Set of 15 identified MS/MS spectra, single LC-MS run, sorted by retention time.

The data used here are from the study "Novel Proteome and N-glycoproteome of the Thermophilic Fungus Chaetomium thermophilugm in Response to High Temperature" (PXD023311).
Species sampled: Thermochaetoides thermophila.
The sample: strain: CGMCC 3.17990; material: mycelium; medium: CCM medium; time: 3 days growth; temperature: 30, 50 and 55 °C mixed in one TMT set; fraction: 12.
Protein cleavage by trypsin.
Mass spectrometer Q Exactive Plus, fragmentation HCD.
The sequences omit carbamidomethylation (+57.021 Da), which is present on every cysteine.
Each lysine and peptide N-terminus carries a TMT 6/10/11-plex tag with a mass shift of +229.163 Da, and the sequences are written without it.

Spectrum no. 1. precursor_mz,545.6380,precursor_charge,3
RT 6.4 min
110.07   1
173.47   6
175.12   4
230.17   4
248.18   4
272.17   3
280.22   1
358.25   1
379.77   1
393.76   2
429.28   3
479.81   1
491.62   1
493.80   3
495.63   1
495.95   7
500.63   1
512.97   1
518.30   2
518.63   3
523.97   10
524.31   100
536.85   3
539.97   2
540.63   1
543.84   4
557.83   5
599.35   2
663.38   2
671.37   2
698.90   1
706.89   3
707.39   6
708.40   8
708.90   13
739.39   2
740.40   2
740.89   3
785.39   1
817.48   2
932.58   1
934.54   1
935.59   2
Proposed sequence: KQAAEQM[+15.9949]QAR [0.90]
Calculated mass: 1633.8976 Da; Mass error: -3.3 ppm; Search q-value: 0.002; Organism: Chaetomium thermophilum; Observed mass: 1633.892 Da
Annotation:
175.12: y1
230.17: tag ion
358.25: b2++
393.76: b3++
429.28: b4++
493.80: b5++
524.31: p-CH4SO+++
539.97: p-NH3+++
557.83: b6++
785.39: y7-CH4SO

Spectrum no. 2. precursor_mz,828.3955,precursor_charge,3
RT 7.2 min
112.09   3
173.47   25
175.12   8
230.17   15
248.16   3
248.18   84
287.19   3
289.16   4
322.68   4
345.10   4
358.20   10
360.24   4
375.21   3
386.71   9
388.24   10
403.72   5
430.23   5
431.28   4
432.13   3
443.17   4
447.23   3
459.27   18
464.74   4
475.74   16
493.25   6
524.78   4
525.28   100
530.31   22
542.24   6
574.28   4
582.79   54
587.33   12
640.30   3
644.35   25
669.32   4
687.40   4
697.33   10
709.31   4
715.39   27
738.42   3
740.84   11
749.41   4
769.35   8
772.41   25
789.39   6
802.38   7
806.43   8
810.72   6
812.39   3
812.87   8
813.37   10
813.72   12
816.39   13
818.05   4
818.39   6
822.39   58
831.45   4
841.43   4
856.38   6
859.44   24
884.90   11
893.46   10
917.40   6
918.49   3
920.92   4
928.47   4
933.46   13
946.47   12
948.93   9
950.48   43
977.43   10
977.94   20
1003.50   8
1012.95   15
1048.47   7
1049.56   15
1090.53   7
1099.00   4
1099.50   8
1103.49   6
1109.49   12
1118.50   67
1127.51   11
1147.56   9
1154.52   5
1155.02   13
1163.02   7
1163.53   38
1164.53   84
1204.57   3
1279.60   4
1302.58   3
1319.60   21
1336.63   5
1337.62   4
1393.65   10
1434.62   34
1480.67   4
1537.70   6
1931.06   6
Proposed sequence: IADDTGGAYGEGASVVSAGENSAR [0.85]
Calculated mass: 2482.1775 Da; Mass error: -5.2 ppm; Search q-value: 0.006; Organism: Chaetomium thermophilum; Observed mass: 2482.165 Da
Annotation:
112.09: imm R-NH3
175.12: y1
230.17: tag ion
447.23: y4
574.28: y12++
644.35: b4
812.87: y17++
813.37: y17++ iso1
822.39: p-H2O+++
841.43: b7-H2O
859.44: b7
977.94: y21++
1147.56: y12
1204.57: y13
1279.60: b11
1336.63: b12

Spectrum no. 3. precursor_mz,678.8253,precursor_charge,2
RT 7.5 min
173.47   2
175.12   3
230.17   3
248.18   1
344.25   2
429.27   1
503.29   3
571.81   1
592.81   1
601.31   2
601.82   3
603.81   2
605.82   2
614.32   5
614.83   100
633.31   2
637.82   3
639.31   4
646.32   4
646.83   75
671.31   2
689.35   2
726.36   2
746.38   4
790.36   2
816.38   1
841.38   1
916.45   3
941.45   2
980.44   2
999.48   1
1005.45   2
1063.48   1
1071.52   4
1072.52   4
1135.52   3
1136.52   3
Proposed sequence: M[+15.9949]GSM[+15.9949]GESQIR [0.90]
Calculated mass: 1355.6376 Da; Mass error: -1.2 ppm; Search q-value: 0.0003; Organism: Chaetomium thermophilum; Observed mass: 1355.636 Da
Annotation:
175.12: y1
230.17: tag ion
503.29: y4
614.32: y5-H2O
646.83: p-CH4SO++
689.35: y6
790.36: b6-CH4SO
916.45: y9-CH4SO
980.44: y9
1005.45: b8-CH4SO

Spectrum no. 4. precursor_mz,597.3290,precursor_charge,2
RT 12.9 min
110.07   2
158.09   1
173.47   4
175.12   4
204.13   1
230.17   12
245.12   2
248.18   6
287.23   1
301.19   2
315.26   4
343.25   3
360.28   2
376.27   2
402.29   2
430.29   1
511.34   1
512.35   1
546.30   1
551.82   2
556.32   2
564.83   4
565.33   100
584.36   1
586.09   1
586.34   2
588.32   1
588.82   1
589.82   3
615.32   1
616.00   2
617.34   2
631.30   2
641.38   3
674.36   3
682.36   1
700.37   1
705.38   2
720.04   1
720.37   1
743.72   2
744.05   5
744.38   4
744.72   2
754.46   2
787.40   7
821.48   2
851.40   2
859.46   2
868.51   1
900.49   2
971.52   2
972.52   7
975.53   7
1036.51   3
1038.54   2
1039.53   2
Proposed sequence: ISM[+15.9949]AGLNSR [0.90]
Calculated mass: 1192.6437 Da; Mass error: -0.2 ppm; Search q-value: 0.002; Organism: Chaetomium thermophilum; Observed mass: 1192.643 Da
Annotation:
158.09: y1-NH3
175.12: y1
230.17: tag ion
245.12: y2-NH3
315.26: a1
343.25: b1
402.29: a2
430.29: b2
546.30: y5
565.33: p-CH4SO++
584.36: b4-CH4SO
588.32: p-H2O++
588.82: p-NH3++
617.34: y6
641.38: b5-CH4SO
700.37: y7-CH4SO
705.38: b5
754.46: b6-CH4SO
787.40: y8-CH4SO
851.40: y8
868.51: b7-CH4SO

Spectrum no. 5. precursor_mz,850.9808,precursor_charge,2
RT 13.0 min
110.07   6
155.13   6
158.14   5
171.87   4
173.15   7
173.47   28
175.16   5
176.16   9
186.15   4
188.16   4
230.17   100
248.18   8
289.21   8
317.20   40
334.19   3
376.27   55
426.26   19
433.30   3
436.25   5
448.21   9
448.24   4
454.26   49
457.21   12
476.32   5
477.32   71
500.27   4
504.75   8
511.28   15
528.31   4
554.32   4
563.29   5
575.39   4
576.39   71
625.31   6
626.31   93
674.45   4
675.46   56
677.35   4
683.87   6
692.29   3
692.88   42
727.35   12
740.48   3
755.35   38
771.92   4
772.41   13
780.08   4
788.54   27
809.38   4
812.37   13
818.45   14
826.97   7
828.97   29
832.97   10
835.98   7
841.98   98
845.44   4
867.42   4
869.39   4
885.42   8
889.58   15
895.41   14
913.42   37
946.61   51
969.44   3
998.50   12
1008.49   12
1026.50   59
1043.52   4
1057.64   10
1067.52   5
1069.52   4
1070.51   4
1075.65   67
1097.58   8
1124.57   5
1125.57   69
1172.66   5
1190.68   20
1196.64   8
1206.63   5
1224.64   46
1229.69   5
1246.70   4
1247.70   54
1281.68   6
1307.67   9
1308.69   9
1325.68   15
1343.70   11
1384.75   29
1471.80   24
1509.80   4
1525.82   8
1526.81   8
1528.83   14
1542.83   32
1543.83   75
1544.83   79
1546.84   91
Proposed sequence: SHGDEGTIVVTK [0.99]
Calculated mass: 1699.9510 Da; Mass error: -2.3 ppm; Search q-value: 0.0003; Organism: Chaetomium thermophilum; Observed mass: 1699.947 Da
Annotation:
110.07: imm H
230.17: tag ion
289.21: a1
317.20: b1
376.27: y1
426.26: a2
436.25: b2-H2O
448.21: b7-H2O++
454.26: b2
457.21: b7++
477.32: y2
504.75: b8-H2O++
511.28: b3
563.29: b9++
576.39: y3
626.31: b4
675.46: y4
683.87: y11-H2O++
692.88: y11++
727.35: a5
755.35: b5
788.54: y5
812.37: b6
841.98: p-H2O++
885.42: a7
889.58: y6
895.41: b7-H2O
913.42: b7
946.61: y7
1008.49: b8-H2O
1026.50: b8
1057.64: y8-H2O
1075.65: y8
1097.58: a9
1125.57: b9
1172.66: y9-H2O
1190.68: y9
1196.64: a10
1206.63: b10-H2O
1224.64: b10
1229.69: y10-H2O
1247.70: y10
1307.67: b11-H2O
1325.68: b11
1384.75: y11

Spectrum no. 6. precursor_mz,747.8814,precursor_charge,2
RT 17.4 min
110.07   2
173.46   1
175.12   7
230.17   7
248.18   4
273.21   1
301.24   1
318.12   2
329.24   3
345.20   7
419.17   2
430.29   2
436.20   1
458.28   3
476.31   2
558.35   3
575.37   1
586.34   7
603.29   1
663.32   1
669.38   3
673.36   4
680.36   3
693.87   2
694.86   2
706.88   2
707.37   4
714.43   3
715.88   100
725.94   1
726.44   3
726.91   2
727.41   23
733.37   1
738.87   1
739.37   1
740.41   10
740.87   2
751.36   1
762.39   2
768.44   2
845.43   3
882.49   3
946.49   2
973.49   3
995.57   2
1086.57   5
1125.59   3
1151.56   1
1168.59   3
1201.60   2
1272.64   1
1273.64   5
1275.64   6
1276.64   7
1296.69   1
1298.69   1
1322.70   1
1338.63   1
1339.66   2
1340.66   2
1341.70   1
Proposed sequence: DLQM[+15.9949]VNITCR [0.99]
Calculated mass: 1493.7533 Da; Mass error: -3.4 ppm; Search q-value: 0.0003; Organism: Chaetomium thermophilum; Observed mass: 1493.748 Da
Annotation:
175.12: y1
230.17: tag ion
318.12: y2-NH3
345.20: b1
419.17: y3-NH3
430.29: a2
436.20: y3
458.28: b2
558.35: a3
586.34: b3
663.32: y5
669.38: b4-CH4SO
715.88: p-CH4SO++
733.37: b4
739.37: p-NH3++
762.39: y6
768.44: b5-CH4SO
845.43: y7-CH4SO
882.49: b6-CH4SO
946.49: b6
973.49: y8-CH4SO
995.57: b7-CH4SO
1086.57: y9-CH4SO

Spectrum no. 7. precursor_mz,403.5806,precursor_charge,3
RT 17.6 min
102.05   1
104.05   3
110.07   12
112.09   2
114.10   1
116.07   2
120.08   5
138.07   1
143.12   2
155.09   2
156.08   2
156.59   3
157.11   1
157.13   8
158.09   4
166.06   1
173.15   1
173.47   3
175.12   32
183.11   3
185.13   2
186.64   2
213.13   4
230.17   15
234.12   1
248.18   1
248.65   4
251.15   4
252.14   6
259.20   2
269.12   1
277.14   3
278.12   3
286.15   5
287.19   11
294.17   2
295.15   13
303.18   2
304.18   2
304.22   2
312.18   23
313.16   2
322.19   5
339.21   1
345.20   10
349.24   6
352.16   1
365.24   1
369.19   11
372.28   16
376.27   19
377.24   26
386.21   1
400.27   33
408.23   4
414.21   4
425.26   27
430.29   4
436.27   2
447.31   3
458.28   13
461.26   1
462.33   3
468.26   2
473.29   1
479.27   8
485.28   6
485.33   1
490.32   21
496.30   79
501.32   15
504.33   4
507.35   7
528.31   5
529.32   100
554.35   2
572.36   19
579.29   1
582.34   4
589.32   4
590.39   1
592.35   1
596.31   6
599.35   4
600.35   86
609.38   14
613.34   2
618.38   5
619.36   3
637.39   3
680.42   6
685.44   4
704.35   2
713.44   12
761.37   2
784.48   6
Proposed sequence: GIEAIALHR [0.99]
Calculated mass: 1207.7240 Da; Mass error: -3.3 ppm; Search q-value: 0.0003; Organism: Chaetomium thermophilum; Observed mass: 1207.720 Da
Annotation:
102.05: imm E
110.07: imm H
112.09: imm R-NH3
156.59: y2++
157.11: y1-H2O
157.13: int(AI-CO)
158.09: y1-NH3
175.12: y1
185.13: int(AI)
213.13: y3++
230.17: tag ion
248.65: y4++
251.15: int(LH)
259.20: a1
287.19: b1
294.17: y2-H2O
295.15: y2-NH3
312.18: y2
322.19: int(ALH)
372.28: a2
400.27: b2
408.23: y3-NH3
425.26: y3
479.27: y4-NH3
496.30: y4
501.32: a3
529.32: b3
572.36: a4
582.34: b4-H2O
592.35: y5-NH3
600.35: b4
609.38: y5
680.42: y6
685.44: a5
713.44: b5
784.48: b6

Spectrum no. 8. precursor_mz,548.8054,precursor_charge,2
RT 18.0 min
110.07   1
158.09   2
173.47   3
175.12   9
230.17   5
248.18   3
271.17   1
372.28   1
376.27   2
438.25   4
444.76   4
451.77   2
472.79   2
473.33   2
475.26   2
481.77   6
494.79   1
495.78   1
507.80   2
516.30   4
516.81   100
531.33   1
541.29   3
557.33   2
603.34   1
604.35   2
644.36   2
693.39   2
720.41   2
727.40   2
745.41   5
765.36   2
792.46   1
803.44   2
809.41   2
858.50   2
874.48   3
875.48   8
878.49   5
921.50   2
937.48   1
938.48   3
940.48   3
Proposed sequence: M[+15.9949]LMSTLR [0.85]
Calculated mass: 1095.5983 Da; Mass error: -1.9 ppm; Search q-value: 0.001; Organism: Chaetomium thermophilum; Observed mass: 1095.596 Da
Annotation:
158.09: y1-NH3
175.12: y1
230.17: tag ion
271.17: y2-NH3
516.81: p-CH4SO++
557.33: b3-CH4SO
644.36: b4-CH4SO
720.41: y6
745.41: b5-CH4SO
809.41: b5
858.50: b6-CH4SO

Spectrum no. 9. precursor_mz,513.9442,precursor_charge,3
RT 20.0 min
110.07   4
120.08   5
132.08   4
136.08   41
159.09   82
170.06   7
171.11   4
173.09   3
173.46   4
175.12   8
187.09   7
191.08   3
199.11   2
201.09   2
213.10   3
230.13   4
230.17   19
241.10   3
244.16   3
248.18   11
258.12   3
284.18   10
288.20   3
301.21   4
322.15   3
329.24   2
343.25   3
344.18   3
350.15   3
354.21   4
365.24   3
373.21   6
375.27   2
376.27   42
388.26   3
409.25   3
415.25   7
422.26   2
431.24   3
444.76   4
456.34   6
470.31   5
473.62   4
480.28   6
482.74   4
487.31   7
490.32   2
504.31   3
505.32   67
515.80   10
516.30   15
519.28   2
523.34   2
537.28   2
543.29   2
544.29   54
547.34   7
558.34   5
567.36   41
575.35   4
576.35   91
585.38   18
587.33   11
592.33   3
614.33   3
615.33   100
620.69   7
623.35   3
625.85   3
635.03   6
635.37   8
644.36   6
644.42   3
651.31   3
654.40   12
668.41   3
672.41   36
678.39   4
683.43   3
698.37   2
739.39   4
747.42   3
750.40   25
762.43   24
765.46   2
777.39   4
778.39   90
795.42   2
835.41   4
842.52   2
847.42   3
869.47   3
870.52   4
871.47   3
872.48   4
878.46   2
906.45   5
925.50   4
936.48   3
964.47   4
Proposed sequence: ANEAYWAEK [0.99]
Calculated mass: 1538.8135 Da; Mass error: -1.8 ppm; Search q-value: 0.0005; Organism: Chaetomium thermophilum; Observed mass: 1538.811 Da
Annotation:
136.08: imm Y
159.09: imm W
173.09: int(EA-CO)
201.09: int(EA)
230.13: int(WA-CO)
230.17: tag ion
244.16: y2-H2O++
258.12: int(WA)
301.21: b1
322.15: int(YW-CO)
350.15: int(YW)
373.21: y4-NH3++
376.27: y1
415.25: b2
487.31: y2-H2O
505.32: y2
516.30: a3
544.29: b3
558.34: y3-H2O
576.35: y3
587.33: a4
615.33: b4
750.40: a5
762.43: y4
778.39: b5
925.50: y5
936.48: a6
964.47: b6

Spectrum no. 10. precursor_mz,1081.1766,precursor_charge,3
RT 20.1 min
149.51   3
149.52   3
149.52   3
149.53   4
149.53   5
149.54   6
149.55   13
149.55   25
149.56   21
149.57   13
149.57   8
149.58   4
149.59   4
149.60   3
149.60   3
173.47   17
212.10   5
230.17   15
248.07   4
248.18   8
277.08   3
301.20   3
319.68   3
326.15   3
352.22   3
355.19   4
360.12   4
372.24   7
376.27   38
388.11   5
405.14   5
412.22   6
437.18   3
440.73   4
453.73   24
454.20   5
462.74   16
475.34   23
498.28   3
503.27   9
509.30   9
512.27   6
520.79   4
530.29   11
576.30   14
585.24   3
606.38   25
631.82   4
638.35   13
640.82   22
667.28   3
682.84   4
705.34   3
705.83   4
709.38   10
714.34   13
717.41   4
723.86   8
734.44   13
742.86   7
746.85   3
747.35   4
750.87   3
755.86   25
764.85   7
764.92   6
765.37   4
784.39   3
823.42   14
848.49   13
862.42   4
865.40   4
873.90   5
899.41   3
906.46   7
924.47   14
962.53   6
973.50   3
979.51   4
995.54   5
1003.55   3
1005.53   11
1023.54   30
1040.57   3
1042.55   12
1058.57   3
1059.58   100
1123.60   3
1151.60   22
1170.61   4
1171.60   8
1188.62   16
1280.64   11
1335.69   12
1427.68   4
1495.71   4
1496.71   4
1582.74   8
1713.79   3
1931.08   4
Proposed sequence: AAHEANTVQEM[+15.9949]TMSCFEPNNQMVK [0.99]
Calculated mass: 3240.5078 Da; Mass error: +0.1 ppm; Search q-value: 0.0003; Organism: Chaetomium thermophilum; Observed mass: 3240.508 Da
Annotation:
212.10: int(PN)
230.17: tag ion
248.07: int(SC)
277.08: int(EM[+15.9949])
301.20: b1
319.68: b4++
326.15: int(PNN)
355.19: b5++
372.24: b2
376.27: y1
405.14: int(QEM[+15.9949])
412.22: b6++
453.73: b7-H2O++
454.20: int(PNNQ)
462.74: b7++
475.34: y2
503.27: b8-H2O++
509.30: b3
512.27: b8++
530.29: y7++
576.30: b9++
606.38: y3
631.82: b10-H2O++
638.35: b4
640.82: b10++
705.34: b11-H2O++
705.83: b11-NH3++
709.38: b5
714.34: b11++
717.41: y4-NH3
734.44: y4
755.86: b12-H2O++
823.42: b6
848.49: y5
873.90: b14++
899.41: y13-NH3++
906.46: b7-H2O
924.47: b7
962.53: y6
995.54: a8
1005.53: b8-H2O
1023.54: b8
1042.55: y7-NH3
1059.58: y7
1123.60: a9
1151.60: b9
1170.61: y8-H2O
1171.60: y8-NH3
1188.62: y8
1280.64: b10
1335.69: y9
1427.68: b11
1495.71: y10
1496.71: y10 iso1
1582.74: y11
1713.79: y12

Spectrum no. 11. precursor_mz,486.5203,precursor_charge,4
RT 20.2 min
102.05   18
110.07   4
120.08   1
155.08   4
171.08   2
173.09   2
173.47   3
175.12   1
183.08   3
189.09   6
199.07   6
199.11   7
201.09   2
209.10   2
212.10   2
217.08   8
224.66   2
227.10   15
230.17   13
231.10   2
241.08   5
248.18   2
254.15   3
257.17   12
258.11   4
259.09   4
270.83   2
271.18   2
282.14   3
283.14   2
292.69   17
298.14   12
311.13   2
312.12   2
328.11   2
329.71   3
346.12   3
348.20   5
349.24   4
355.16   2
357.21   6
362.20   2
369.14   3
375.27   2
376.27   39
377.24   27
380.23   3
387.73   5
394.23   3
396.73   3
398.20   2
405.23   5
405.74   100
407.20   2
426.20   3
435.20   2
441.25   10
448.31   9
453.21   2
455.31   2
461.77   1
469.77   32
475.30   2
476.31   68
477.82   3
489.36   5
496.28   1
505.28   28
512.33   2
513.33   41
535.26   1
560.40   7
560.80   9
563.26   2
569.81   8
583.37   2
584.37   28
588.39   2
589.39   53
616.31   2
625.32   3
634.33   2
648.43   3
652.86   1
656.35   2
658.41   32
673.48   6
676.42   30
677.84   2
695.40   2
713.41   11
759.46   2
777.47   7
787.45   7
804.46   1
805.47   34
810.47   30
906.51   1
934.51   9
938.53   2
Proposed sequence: FVLSEEAGAPEAHK [0.99]
Calculated mass: 1942.0566 Da; Mass error: -2.3 ppm; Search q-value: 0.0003; Organism: Chaetomium thermophilum; Observed mass: 1942.052 Da
Annotation:
102.05: imm E
110.07: imm H
120.08: imm F
173.09: int(EA-CO)
183.08: int(EA-H2O)
189.09: int(SE-CO)
199.07: int(SE-H2O)
199.11: int(PE-CO)
201.09: int(EA)
209.10: int(AH)
217.08: int(SE)
227.10: int(PE)
230.17: tag ion
231.10: int(EE-CO)
241.08: int(EE-H2O)
257.17: y2++
258.11: int(EAG)
259.09: int(EE)
270.83: y5+++
292.69: y3++
298.14: int(APE)
328.11: int(SEE-H2O)
346.12: int(SEE)
348.20: y4-H2O++
349.24: a1
355.16: int(GAPE)
357.21: y4++
376.27: y1
377.24: b1
396.73: y5-H2O++
405.74: y5++
435.20: int(PEAH)
441.25: y6++
448.31: a2
469.77: y7++
476.31: b2
496.28: y8-H2O++
505.28: y8++
513.33: y2
560.80: y9-H2O++
569.81: y9++
584.37: y3
589.39: b3
625.32: y10-H2O++
634.33: y10++
648.43: a4
658.41: b4-H2O
676.42: b4
677.84: y11++
695.40: y4-H2O
713.41: y4
777.47: a5
787.45: b5-H2O
805.47: b5
810.47: y5
906.51: a6
934.51: b6
938.53: y7

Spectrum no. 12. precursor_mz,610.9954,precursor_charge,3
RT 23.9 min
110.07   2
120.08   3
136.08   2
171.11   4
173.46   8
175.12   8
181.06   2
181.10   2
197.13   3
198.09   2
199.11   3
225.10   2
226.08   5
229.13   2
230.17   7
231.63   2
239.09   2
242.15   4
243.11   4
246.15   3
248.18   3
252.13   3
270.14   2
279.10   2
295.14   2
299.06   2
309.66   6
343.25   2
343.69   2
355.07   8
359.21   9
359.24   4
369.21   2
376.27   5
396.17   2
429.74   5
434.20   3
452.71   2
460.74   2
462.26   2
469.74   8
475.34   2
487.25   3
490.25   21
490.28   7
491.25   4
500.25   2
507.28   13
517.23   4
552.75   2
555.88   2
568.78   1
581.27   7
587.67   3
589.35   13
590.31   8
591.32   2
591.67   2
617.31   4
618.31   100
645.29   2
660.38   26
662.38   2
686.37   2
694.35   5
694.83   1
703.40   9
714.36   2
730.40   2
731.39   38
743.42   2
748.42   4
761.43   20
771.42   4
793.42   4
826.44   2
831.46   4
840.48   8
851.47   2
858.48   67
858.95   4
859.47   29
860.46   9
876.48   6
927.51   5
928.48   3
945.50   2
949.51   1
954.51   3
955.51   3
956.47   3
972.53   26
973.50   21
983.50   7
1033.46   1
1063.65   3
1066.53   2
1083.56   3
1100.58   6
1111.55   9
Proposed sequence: EMQIQNPTAVMIAR [0.99]
Calculated mass: 1829.9695 Da; Mass error: -2.8 ppm; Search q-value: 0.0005; Organism: Chaetomium thermophilum; Observed mass: 1829.964 Da
Annotation:
171.11: int(AV)
175.12: y1
181.10: int(PT-H2O)
199.11: int(PT)
229.13: y2-NH3
230.17: tag ion
242.15: int(QI)
243.11: int(QN)
246.15: y2
252.13: int(PTA-H2O)
270.14: int(PTA)
359.21: b1
359.24: y3
369.21: int(PTAV)
429.74: y8++
462.26: a2
490.25: b2
490.28: y4
500.25: int(PTAVM)
589.35: y5
590.31: a3
618.31: b3
660.38: y6
703.40: a4
714.36: b4-NH3
731.39: b4
743.42: y7-H2O
761.43: y7
840.48: y8-H2O
858.48: y8
945.50: a6
954.51: y9-H2O
955.51: y9-NH3
956.47: b6-NH3
972.53: y9
973.50: b6
1083.56: y10-NH3
1100.58: y10

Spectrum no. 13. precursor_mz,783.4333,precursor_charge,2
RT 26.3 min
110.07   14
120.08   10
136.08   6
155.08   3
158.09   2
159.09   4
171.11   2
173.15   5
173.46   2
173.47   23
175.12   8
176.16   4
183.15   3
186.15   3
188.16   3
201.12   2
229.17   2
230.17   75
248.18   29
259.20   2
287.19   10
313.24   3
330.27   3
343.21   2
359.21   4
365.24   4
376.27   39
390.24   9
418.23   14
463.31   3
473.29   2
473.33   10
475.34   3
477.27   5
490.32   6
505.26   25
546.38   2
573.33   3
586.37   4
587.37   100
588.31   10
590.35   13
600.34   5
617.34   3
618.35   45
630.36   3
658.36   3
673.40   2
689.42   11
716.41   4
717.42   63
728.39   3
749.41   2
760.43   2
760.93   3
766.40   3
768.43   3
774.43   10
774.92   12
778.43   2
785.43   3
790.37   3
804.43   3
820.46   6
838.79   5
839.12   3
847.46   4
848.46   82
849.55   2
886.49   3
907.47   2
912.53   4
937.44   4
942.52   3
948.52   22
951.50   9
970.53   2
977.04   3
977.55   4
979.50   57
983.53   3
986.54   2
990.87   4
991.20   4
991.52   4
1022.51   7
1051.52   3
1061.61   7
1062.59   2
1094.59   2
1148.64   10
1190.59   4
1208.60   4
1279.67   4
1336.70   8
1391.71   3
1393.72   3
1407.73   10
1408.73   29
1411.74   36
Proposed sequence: GMSLVMMPNK [0.99]
Calculated mass: 1564.8545 Da; Mass error: -1.6 ppm; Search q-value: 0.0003; Organism: Chaetomium thermophilum; Observed mass: 1564.852 Da
Annotation:
201.12: int(SL)
230.17: tag ion
259.20: a1
287.19: b1
376.27: y1
390.24: a2
418.23: b2
473.29: y2-NH3
477.27: a3
490.32: y2
505.26: b3
587.37: y3
590.35: a4
600.34: b4-H2O
618.35: b4
689.42: a5
717.42: b5
774.43: p-H2O++
774.92: p-NH3++
820.46: a6
848.46: b6
948.52: y6
951.50: a7
979.50: b7
1061.61: y7
1148.64: y8
1190.59: b9
1279.67: y9

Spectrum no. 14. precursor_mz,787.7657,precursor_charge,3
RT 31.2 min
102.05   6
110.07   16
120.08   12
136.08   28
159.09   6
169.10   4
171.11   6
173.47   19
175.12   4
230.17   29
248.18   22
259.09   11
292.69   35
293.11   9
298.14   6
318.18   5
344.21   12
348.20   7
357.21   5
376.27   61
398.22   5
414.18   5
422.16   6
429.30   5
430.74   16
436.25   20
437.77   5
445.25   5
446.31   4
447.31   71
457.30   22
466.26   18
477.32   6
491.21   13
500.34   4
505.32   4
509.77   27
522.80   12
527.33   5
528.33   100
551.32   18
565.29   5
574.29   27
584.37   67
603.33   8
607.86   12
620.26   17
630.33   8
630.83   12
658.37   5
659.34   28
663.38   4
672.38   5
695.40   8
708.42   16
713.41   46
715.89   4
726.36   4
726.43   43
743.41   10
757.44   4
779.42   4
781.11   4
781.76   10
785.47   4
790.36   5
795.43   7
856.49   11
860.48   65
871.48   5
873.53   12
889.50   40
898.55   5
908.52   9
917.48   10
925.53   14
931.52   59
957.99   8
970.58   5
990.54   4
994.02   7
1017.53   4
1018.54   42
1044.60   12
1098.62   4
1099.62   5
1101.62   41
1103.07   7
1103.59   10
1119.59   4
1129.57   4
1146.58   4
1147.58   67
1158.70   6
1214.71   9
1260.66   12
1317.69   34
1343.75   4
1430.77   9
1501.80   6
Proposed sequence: NLAPTYEELGLAFEHAK [0.99]
Calculated mass: 2360.2782 Da; Mass error: -1.2 ppm; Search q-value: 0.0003; Organism: Chaetomium thermophilum; Observed mass: 2360.275 Da
Annotation:
102.05: imm E
110.07: imm H
120.08: imm F
136.08: imm Y
169.10: int(AP)
171.11: int(LG)
230.17: tag ion
259.09: int(EE)
292.69: y3++
293.11: int(YE)
344.21: b1
348.20: y4-H2O++
357.21: y4++
376.27: y1
414.18: int(FEH)
422.16: int(YEE)
429.30: a2
430.74: y5++
447.31: y2
457.30: b2
466.26: y6++
491.21: int(PTYE)
500.34: a3
522.80: y7++
528.33: b3
551.32: y8++
584.37: y3
607.86: y9++
620.26: int(PTYEE)
663.38: y10-H2O++
672.38: y10++
695.40: y4-H2O
708.42: b5-H2O
713.41: y4
726.43: b5
781.76: p-H2O+++
860.48: y5
871.48: b6-H2O
889.50: b6
917.48: y14++
931.52: y6
957.99: b15++
990.54: a7
1018.54: b7
1044.60: y7
1101.62: y8
1119.59: a8
1129.57: b8-H2O
1147.58: b8
1214.71: y9
1260.66: b9
1317.69: b10
1343.75: y10
1430.77: b11
1501.80: b12

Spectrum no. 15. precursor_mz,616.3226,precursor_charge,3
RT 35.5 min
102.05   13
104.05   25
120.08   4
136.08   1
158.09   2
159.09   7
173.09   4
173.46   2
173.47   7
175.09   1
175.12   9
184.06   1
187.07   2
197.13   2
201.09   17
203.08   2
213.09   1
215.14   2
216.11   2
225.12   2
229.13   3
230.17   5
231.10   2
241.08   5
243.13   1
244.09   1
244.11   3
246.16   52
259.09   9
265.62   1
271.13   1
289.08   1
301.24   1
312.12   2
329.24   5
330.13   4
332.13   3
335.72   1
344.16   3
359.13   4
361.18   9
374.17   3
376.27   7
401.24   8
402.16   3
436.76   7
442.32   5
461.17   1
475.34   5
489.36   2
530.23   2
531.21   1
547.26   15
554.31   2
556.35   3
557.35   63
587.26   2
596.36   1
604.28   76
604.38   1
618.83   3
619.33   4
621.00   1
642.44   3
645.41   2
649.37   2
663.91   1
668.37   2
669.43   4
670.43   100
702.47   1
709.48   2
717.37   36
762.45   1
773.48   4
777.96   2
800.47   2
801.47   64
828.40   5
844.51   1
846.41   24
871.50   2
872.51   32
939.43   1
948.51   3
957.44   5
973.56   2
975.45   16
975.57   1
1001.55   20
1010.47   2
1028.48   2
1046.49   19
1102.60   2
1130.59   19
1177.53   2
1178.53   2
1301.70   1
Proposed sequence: VIDIMAEELGWDAR [0.99]
Calculated mass: 1845.9498 Da; Mass error: -2.1 ppm; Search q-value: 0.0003; Organism: Chaetomium thermophilum; Observed mass: 1845.946 Da
Annotation:
102.05: imm E
104.05: imm M
158.09: y1-NH3
159.09: imm W
173.09: int(AE-CO)
175.09: int(MA-CO)
175.12: y1
187.07: int(DA)
201.09: int(AE)
203.08: int(MA)
215.14: int(EL-CO)
216.11: int(GW-CO)
225.12: int(EL-H2O)
229.13: y2-NH3
230.17: tag ion
231.10: int(EE-CO)
241.08: int(EE-H2O)
243.13: int(EL)
244.11: int(GW)
246.16: y2
259.09: int(EE)
265.62: y4-NH3++
301.24: a1
312.12: int(AEE-H2O)
329.24: b1
330.13: int(AEE)
332.13: int(MAE)
344.16: y3-NH3
359.13: int(GWD)
361.18: y3
442.32: b2
461.17: int(MAEE)
530.23: y4-NH3
547.26: y4
557.35: b3
587.26: y5-NH3
604.28: y5
642.44: a4
670.43: b4
717.37: y6
773.48: a5
801.47: b5
828.40: y7-H2O
844.51: a6
846.41: y7
872.51: b6
957.44: y8-H2O
973.56: a7
975.45: y8
1001.55: b7
1028.48: y9-H2O
1046.49: y9
1102.60: a8
1130.59: b8
1177.53: y10
1178.53: y10 iso1